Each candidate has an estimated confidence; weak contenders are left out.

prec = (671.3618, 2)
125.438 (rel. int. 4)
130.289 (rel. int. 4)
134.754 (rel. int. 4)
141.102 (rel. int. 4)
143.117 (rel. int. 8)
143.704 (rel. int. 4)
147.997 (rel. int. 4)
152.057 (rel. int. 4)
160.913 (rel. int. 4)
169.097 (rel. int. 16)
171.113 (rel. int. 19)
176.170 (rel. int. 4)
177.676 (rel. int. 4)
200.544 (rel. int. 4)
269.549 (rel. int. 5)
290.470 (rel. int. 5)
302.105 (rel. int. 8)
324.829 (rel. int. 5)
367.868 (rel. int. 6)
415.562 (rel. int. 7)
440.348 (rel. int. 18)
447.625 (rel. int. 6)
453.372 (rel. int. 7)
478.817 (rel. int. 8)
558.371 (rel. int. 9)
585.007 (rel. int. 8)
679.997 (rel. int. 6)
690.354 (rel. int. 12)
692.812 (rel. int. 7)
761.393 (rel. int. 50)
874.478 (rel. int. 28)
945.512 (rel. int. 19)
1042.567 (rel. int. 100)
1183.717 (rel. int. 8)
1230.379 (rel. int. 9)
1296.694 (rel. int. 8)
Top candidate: GLEPAIATWEVR
Est. probability: 99%
Mods: none | Elemental formula: C61H96N16O18 | Precursor mass error: +0.1 ppm | Precursor neutral mass: 1340.709 Da
Fragment ions:
| m/z | ion |
|---|---|
| 141.102 | PA-CO internal |
| 143.117 | a2+ |
| 169.097 | PA internal |
| 171.113 | b2+ |
| 690.354 | y5+ |
| 761.393 | y6+ |
| 874.478 | y7+ |
| 945.512 | y8+ |
| 1042.567 | y9+ |

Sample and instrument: Organism(s): Arabidopsis thaliana. Sample details: strain: Col-0; extract: anti-YFP co-immunoprecipitate. Peptides were generated by digestion with trypsin. Measured on Q Exactive. Multiply charged fragments may be listed at their singly charged m/z, since the data were charge-deconvoluted.